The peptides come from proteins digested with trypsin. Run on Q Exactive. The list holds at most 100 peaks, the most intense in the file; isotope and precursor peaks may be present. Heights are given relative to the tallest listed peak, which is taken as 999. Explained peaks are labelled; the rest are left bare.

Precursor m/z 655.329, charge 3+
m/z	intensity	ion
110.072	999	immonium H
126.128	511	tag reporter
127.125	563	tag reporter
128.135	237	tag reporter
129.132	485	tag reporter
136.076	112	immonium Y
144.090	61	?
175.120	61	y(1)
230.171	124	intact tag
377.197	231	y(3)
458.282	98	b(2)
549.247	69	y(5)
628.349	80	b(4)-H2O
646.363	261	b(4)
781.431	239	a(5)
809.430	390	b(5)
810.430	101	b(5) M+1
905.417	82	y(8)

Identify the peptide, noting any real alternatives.
(+229.16)-IDSTYHLEQVGDAMR
Assignment confidence: high, 99%

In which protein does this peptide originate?
Synaptic vesicle membrane protein VAT-1 homolog (vat1, Q8JFV8), residues 380 to 394.

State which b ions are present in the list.
b2, b4 and b5.

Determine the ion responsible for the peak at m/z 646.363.
The peak at m/z 646.363 comes from b(4), that is, the first 4 residues (IDST), charge 1+.